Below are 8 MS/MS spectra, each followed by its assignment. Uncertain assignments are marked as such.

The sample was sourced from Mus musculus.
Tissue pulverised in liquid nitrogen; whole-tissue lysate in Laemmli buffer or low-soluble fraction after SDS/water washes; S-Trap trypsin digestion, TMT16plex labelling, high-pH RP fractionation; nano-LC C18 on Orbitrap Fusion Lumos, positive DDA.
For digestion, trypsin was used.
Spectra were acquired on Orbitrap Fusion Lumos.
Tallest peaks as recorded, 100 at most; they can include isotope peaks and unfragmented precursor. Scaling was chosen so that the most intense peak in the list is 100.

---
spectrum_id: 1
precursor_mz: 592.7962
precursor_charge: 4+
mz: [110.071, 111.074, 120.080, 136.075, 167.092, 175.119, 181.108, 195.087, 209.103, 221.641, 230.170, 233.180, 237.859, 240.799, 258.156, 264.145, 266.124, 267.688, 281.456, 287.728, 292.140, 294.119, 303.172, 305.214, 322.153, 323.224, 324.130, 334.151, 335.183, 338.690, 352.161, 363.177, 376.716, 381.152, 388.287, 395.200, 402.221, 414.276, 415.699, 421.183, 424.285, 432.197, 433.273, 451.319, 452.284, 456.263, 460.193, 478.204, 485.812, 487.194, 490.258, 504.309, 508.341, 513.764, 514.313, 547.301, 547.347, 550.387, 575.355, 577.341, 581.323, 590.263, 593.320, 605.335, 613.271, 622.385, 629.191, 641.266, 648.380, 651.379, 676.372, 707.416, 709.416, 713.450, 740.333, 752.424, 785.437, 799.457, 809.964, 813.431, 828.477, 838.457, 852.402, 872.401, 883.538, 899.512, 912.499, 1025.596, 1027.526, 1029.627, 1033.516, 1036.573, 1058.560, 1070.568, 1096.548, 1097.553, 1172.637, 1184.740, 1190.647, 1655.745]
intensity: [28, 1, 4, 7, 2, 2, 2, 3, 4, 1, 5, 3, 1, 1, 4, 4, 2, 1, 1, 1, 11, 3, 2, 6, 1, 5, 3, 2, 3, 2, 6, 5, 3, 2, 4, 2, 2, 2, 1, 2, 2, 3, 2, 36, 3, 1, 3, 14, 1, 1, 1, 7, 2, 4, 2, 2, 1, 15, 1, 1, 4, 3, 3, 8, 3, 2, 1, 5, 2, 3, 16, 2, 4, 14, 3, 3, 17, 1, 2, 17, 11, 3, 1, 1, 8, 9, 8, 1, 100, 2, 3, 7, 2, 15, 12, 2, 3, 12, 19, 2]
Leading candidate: [+304.2071]-HYAHTDC[+45.9877]PGHADYVK[+304.2071] [0.90]
Peak identities: 110.071 [immonium H], 111.074 [immonium H isotope], 136.075 [immonium Y], 221.641 [b1 2+], 266.124 [int(GHA)], 292.140 [int(PGH)], 303.172 [b2 2+], 305.214 [cleaved tag], 324.130 [int(HAD)], 338.690 [b3 2+], 363.177 [int(PGHA)], 381.152 [int(GHAD)], 414.276 [a1], 451.319 [y1], 478.204 [int(PGHAD)], 487.194 [int(HADY)], 547.301 [y7 2+], 550.387 [y2], 577.341 [a2], 605.335 [b2], 641.266 [int(PGHADY)], 648.380 [a3], 676.372 [b3], 713.450 [y3], 785.437 [a4], 813.431 [b4], 828.477 [y4], 899.512 [y5], 1036.573 [y6], 1172.637 [y8-H2O], 1190.647 [y8]

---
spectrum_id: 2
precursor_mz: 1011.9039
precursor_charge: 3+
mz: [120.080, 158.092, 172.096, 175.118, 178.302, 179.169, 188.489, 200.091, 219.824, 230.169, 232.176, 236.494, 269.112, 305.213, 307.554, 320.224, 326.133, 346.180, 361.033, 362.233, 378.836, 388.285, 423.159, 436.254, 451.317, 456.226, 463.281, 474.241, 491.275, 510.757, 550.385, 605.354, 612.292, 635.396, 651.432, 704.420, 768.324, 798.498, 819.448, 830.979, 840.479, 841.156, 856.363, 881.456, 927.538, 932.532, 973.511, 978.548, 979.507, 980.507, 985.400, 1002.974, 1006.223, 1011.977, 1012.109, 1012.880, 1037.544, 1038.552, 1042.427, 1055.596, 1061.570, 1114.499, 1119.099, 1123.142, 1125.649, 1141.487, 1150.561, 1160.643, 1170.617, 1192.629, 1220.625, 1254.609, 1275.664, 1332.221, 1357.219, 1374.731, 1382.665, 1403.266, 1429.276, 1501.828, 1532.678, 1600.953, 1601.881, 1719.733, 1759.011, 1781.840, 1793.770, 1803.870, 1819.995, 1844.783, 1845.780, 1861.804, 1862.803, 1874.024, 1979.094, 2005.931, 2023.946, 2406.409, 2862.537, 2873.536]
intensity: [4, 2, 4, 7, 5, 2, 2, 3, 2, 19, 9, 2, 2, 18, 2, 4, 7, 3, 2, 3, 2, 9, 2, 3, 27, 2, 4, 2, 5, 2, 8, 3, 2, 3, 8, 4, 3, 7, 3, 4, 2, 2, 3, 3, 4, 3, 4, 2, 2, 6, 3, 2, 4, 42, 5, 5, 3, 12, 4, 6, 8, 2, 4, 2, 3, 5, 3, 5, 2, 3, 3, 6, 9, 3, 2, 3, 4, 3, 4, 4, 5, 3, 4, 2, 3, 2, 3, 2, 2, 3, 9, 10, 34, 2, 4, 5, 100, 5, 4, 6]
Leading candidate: [TMTpro]-VSGLGDK[Succinyl]VDVGK[TMTpro]DQEFTVK[TMTpro] [0.80]
Peak identities: 120.080 [immonium F], 305.213 [cleaved tag], 451.317 [y1], 550.385 [y2], 651.432 [y3], 798.498 [y4], 927.538 [y5], 932.532 [b12 2+], 978.548 [y12-NH3 2+], 1006.223 [prec-NH3 3+], 1055.596 [y6], 1061.570 [b7], 1160.643 [b8], 1170.617 [y7], 1275.664 [b9], 1374.731 [b10], 1759.011 [y10], 1874.024 [y11], 1979.094 [b13]

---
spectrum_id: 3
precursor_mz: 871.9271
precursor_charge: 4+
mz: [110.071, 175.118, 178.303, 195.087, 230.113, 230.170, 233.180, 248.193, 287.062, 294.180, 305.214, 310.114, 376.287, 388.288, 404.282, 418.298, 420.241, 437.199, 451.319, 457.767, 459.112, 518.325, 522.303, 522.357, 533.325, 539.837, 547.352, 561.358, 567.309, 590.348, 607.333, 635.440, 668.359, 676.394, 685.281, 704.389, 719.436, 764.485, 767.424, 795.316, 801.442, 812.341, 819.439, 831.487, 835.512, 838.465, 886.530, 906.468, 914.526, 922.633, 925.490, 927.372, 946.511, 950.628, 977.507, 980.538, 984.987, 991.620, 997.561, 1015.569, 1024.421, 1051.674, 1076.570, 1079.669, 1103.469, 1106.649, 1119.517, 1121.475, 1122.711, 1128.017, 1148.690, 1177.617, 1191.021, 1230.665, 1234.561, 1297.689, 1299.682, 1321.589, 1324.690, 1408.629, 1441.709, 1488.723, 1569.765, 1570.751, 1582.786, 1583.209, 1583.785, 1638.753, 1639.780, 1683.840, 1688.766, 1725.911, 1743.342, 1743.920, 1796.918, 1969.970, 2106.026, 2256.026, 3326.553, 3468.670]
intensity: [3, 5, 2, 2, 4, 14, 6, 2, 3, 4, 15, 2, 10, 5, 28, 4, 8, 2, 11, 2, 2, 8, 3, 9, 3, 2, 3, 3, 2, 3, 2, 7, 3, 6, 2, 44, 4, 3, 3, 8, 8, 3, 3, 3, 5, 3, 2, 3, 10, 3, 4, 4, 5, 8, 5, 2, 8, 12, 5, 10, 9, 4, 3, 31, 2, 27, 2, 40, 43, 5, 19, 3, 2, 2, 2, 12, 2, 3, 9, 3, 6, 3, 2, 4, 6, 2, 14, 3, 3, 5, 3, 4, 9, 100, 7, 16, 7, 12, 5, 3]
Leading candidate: [+304.2071]-VNK[+304.2071]EC[+45.9877]C[+45.9877]HGDLLEC[+45.9877]ADDRAELAK[+304.2071] isolated at M+2 [0.90]
Peak identities: 110.071 [immonium H], 305.214 [cleaved tag], 310.114 [int(HGD)], 376.287 [a1], 404.282 [b1], 451.319 [y1], 459.112 [int(C[+45.9877]HGD)], 518.325 [b2], 522.357 [y2], 635.440 [y3], 676.394 [int(NK[+304.2071]E)], 764.485 [y4], 835.512 [y5], 922.633 [a3], 950.628 [b3], 984.987 [y15 2+], 991.620 [y6], 1051.674 [a4], 1079.669 [b4], 1106.649 [y7], 1128.017 [y17 2+], 1441.709 [y10], 1570.751 [y11], 1683.840 [y12], 1796.918 [y13], 2106.026 [y16]

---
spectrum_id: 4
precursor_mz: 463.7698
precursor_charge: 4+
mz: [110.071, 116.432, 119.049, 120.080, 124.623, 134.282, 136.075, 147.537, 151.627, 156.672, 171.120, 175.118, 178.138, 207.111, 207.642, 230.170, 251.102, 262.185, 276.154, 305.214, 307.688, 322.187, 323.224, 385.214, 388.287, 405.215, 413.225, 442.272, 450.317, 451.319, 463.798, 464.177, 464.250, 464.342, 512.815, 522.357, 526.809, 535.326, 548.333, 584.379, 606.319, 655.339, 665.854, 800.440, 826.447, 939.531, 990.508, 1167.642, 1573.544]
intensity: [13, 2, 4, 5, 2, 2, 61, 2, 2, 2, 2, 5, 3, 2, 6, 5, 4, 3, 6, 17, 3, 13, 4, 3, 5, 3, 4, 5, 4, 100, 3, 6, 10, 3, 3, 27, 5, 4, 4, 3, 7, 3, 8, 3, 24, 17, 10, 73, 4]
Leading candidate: [TMTpro]-HRP[Oxidation]DLIDYAK[TMTpro] [0.55]; alternatively [TMTpro]-H[Oxidation]RPDLIDYAK[TMTpro] [0.05]
Localization is not certain.
Peak identities for the first candidate: 110.071 [immonium H], 136.075 [immonium Y], 276.154 [b4 3+], 305.214 [cleaved tag], 405.215 [b4-NH3 2+], 442.272 [b1], 451.319 [y1], 522.357 [y2], 526.809 [b6 2+], 665.854 [b8 2+], 800.440 [y4], 826.447 [b4], 939.531 [b5], 1167.642 [b7]

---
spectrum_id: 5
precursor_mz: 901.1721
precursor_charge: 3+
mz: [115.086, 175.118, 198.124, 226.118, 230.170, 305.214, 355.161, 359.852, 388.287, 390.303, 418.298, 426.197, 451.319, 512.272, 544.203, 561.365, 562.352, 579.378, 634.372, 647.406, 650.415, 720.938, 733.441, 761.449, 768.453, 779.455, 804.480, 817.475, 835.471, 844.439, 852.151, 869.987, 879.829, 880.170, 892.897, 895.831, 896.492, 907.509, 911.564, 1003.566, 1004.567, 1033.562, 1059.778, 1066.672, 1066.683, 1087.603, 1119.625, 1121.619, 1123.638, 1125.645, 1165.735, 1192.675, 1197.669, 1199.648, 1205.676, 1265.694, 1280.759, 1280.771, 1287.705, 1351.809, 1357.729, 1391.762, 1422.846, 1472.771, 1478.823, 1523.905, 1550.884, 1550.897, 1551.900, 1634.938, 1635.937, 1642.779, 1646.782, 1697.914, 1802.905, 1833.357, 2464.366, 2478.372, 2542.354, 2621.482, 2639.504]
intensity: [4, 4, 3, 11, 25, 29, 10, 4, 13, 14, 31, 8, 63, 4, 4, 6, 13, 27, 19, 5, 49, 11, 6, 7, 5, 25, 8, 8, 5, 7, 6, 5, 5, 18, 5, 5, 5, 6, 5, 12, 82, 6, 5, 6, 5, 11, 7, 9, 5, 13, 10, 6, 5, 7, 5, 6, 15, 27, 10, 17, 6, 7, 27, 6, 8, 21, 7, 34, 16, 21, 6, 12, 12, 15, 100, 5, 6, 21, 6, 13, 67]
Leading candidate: [TMTpro]-ITDK[TMTpro]VDAAQM[Oxidation]PQEAQK[TMTpro] [0.99]
Peak identities: 198.124 [int(PQ-CO)], 226.118 [int(PQ)], 305.214 [cleaved tag], 355.161 [int(PQE)], 390.303 [a1], 418.298 [b1], 426.197 [int(PQEA)], 451.319 [y1], 561.365 [y2-H2O], 562.352 [y2-NH3], 579.378 [y2], 634.372 [b3], 647.406 [int(DK[TMTpro]V)], 650.415 [y3], 761.449 [y4-H2O], 779.455 [y4], 907.509 [y5], 1004.567 [y6], 1066.672 [b4], 1087.603 [y7-CH4SO], 1165.735 [b5], 1280.771 [b6], 1351.809 [b7], 1357.729 [y10-CH4SO], 1422.846 [b8], 1472.771 [y11-CH4SO], 1550.897 [b9], 1551.900 [b9 isotope]

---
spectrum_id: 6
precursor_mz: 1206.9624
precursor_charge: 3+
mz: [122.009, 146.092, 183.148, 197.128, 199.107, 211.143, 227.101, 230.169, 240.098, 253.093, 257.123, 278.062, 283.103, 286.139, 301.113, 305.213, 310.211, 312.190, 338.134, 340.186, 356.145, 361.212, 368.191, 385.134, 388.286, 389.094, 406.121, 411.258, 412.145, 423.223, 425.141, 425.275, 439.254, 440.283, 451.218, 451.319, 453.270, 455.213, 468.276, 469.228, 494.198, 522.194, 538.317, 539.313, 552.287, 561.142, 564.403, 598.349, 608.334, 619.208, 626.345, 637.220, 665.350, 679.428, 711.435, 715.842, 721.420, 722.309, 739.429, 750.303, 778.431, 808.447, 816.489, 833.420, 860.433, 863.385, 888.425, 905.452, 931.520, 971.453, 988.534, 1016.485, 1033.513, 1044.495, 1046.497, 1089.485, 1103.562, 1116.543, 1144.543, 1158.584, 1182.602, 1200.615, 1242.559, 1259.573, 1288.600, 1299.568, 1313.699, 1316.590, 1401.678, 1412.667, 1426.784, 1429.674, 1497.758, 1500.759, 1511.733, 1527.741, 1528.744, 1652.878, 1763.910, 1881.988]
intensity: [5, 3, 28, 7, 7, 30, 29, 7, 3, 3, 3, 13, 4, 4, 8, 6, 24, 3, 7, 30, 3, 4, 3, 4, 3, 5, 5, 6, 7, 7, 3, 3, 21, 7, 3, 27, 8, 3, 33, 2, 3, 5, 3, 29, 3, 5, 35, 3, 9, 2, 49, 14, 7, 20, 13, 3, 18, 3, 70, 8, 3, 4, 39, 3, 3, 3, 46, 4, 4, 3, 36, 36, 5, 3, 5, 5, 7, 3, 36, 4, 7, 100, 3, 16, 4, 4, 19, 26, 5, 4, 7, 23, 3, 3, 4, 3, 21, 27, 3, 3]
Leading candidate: [+304.2071]-YASIC[+45.9877]QQN[+0.9840]GIVPIVEPEILPDGDHDLK[+304.2071] [0.90]
Peak identities: 183.148 [int(PI-CO)], 197.128 [int(VP)], 199.107 [int(EP-CO)], 211.143 [int(PI)], 227.101 [int(EP)], 253.093 [int(DH)], 257.123 [int(QQ)], 278.062 [int(C[+45.9877]Q)], 286.139 [int(N[+0.9840]GI)], 301.113 [int(QN[+0.9840]G)], 305.213 [cleaved tag], 310.211 [int(IVP)], 338.134 [int(EPE-H2O)], 340.186 [int(PEI)], 356.145 [int(EPE)], 385.134 [int(PDGD)], 406.121 [int(C[+45.9877]QQ)], 425.141 [int(DGDH)], 439.254 [int(PIVE)], 440.283 [a1], 451.319 [y1], 453.270 [int(PEIL)], 455.213 [int(VEPE)], 468.276 [b1], 469.228 [int(EPEI)], 522.194 [int(PDGDH)], 539.313 [b2], 552.287 [y7 2+], 564.403 [y2], 598.349 [a3], 608.334 [b3-H2O], 626.345 [b3], 637.220 [int(PDGDHD)], 665.350 [int(PIVEPE)], 679.428 [y3], 711.435 [a4], 721.420 [b4-H2O], 739.429 [b4], 816.489 [y4], 860.433 [a5], 888.425 [b5], 931.520 [y5], 988.534 [y6], 1016.485 [b6], 1103.562 [y7], 1116.543 [a7], 1144.543 [b7], 1182.602 [y8-H2O], 1200.615 [y8], 1259.573 [b8], 1288.600 [a9], 1299.568 [b9-NH3], 1313.699 [y9], 1316.590 [b9], 1401.678 [a10], 1426.784 [y10], 1429.674 [b10], 1528.744 [b11], 1652.878 [y12], 1763.910 [y13-H2O]

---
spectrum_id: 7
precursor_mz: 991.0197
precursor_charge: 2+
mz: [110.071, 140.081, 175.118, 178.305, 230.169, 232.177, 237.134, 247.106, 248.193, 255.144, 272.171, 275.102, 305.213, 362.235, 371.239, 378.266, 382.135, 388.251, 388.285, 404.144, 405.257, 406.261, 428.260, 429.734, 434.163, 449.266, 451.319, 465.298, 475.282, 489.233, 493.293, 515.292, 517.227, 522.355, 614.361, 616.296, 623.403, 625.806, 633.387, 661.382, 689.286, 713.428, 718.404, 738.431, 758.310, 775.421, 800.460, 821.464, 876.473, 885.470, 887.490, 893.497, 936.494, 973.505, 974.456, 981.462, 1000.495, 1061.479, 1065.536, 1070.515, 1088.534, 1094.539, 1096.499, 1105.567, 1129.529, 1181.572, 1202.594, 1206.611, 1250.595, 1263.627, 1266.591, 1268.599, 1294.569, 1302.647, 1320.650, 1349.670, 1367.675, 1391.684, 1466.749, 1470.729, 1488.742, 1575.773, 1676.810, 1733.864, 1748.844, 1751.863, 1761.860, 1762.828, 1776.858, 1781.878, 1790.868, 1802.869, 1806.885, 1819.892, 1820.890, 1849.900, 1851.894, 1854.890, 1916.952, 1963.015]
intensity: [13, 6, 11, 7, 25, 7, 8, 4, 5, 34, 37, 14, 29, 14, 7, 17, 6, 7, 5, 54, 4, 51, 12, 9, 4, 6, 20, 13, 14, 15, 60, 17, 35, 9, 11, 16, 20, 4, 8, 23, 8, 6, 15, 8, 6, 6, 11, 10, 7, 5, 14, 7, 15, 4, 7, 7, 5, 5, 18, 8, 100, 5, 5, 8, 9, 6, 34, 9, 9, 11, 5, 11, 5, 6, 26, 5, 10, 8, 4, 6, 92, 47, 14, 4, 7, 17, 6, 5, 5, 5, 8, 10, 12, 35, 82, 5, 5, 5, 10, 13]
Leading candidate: [TMTpro]-TSPAGGTW[Dioxidation]SSVVSGVPR [0.90]
Peak identities: 175.118 [y1], 255.144 [y2-NH3], 272.171 [y2], 305.213 [cleaved tag], 371.239 [y3], 378.266 [a1], 406.261 [b1], 428.260 [y4], 434.163 [int(GGTW[Dioxidation])], 465.298 [a2], 475.282 [b2-H2O], 493.293 [b2], 515.292 [y5], 614.361 [y6], 633.387 [a4], 661.382 [b4], 713.428 [y7], 718.404 [b5], 775.421 [b6], 800.460 [y8], 876.473 [b7], 887.490 [y9], 1088.534 [y10-NH3], 1094.539 [b8], 1105.567 [y10], 1181.572 [b9], 1206.611 [y11], 1250.595 [b10-H2O], 1263.627 [y12], 1268.599 [b10], 1302.647 [y13-H2O], 1320.650 [y13], 1349.670 [b11-H2O], 1367.675 [b11], 1391.684 [y14], 1466.749 [b12], 1470.729 [y15-H2O], 1488.742 [y15], 1575.773 [y16]

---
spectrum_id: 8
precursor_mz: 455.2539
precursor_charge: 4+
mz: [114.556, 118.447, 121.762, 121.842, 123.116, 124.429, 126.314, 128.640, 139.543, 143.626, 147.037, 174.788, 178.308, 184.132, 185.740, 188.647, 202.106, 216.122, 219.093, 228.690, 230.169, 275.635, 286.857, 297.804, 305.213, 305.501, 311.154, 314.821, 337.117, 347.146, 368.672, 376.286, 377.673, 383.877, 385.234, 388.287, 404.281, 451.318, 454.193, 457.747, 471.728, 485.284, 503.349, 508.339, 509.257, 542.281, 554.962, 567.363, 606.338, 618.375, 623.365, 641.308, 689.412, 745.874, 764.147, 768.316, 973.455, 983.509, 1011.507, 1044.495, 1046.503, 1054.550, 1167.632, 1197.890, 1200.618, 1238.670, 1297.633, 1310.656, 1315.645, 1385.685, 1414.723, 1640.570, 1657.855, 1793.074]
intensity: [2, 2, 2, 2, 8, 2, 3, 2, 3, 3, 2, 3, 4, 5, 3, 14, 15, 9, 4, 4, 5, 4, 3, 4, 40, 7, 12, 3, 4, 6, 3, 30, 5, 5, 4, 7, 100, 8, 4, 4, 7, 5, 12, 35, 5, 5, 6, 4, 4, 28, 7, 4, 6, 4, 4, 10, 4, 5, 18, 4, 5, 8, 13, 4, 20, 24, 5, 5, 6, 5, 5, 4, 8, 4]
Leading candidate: not identified